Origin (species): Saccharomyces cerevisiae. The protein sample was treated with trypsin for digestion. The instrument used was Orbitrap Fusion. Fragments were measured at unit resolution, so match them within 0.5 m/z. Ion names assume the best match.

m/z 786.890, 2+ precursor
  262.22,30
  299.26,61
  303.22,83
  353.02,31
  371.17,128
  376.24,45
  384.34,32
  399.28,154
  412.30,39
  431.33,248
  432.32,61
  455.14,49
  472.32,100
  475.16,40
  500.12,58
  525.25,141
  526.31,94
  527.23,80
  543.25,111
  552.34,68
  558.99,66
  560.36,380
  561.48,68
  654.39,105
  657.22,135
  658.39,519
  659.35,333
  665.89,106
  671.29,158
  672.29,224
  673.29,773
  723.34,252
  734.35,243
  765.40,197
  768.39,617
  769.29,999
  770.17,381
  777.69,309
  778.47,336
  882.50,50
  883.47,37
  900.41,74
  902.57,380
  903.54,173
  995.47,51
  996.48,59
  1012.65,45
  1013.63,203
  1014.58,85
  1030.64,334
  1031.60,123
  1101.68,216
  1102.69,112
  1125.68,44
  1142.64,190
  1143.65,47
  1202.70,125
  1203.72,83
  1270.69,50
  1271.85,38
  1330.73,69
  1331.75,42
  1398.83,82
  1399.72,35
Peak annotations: 303.22 = y2 +QR; 431.33 = y3 +Q; 560.36 = y4 +E; 673.29 = y5 +L; 902.57 = y7 +TQ; 1030.64 = y8 +Q; 1101.68 = y9 +A; 1202.70 = y10 +T; 1330.73 = y11 +Q; 665.89 = y11^2+; 371.17 = b3 +[Carbamidomethyl]-GQQ; 472.32 = b4 +T; 543.25 = b5 +A; 671.29 = b6 +Q; 900.41 = b8 +TQ; 1013.63 = b9 +L; 1142.64 = b10 +E; 1270.69 = b11 +Q; 1398.83 = b12 +Q; 1012.65 = y8-H2O; 455.14 = b4-NH3; 525.25 = b5-H2O; 654.39 = b6-NH3; 882.50 = b8-H2O; 995.47 = b9-H2O; 996.48 = b9-NH3; 1125.68 = b10-NH3; 777.69 = precursor-H2O^2+; 432.32 = y3 13C; 561.48 = y4 13C; 903.54 = y7 13C; 1014.58 = b9 13C; 1031.60 = y8 13C; 1102.69 = y9 13C; 1143.65 = b10 13C; 1203.72 = y10 13C; 1271.85 = b11 13C; 1331.75 = y11 13C; 1399.72 = b12 13C
Likeliest peptide: [Carbamidomethyl]-GQQTAQTQLEQQR
ID confidence: leaning
Measured neutral mass: 1571.765 Da